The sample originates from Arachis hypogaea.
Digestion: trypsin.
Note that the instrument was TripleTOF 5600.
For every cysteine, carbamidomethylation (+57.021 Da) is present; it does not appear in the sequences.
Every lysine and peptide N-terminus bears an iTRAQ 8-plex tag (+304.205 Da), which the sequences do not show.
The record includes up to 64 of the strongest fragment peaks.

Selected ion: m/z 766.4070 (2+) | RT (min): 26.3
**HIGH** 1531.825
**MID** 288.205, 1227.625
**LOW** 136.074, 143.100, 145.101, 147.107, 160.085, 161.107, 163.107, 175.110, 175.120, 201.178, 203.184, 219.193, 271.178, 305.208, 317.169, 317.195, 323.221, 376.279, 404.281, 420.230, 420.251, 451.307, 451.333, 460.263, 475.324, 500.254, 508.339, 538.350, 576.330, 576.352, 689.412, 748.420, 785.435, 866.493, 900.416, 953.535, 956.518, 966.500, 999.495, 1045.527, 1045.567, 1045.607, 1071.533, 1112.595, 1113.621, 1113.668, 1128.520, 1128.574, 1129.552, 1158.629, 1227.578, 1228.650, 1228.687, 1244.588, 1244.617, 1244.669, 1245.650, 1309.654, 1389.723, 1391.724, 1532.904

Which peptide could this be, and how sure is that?
VGDINYYDIR [98%]

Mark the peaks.
175.120 → y(1)
288.205 → y(2)
1128.520 → y(9)
404.281 → b(1)
576.330 → b(3)
689.412 → b(4)
1244.617 → b(8)
271.178 → y(2)-NH3
785.435 → b(5)-H2O
1227.578 → b(8)-NH3
376.279 → a(1)
136.074 → Y immonium

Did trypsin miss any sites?
None were missed.

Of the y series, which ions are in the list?
y1, y2 and y9.